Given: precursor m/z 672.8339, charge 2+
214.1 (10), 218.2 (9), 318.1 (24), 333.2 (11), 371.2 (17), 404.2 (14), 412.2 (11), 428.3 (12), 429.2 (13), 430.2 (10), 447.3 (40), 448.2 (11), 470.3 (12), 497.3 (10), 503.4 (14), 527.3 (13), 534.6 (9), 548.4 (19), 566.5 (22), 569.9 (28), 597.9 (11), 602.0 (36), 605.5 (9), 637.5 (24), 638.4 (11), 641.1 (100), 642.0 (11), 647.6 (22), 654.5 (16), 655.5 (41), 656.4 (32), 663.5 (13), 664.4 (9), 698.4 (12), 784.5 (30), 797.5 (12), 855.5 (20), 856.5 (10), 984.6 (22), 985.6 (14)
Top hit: AAAM[Oxidation]EAHVTTQAK, probability 99%
PTMs: oxidation on M4
Chemical formula: C55H93N17O20S
Explained intensity: 44%
Cleavages seen: 10 of 12
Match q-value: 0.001
Explained peaks: {"447.3": "y4", "602.0": "y11^2+", "784.5": "y7", "637.5": "y12^2+", "566.5": "y10^2+", "984.6": "y9", "647.6": "y6", "855.5": "y8", "548.4": "y5", "985.6": "y9 M+1", "797.5": "b8", "698.4": "b7", "428.3": "y8^2+", "448.2": "y4 M+1", "333.2": "a4", "214.1": "b3", "856.5": "y8 M+1", "218.2": "y2"}

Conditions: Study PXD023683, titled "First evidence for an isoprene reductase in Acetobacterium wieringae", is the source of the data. The sample: organism: enrichment culture (Acetobacterium wieringae and Comamonas sp.); material: cells; medium: H2/bicarbonate minimal medium; treatment: no isoprene; time: 10 days. The enzyme used for digestion was trypsin. Spectra from Orbitrap Fusion Lumos, fragmentation method HCD. MS2 resolution: low (0.5 m/z tolerance).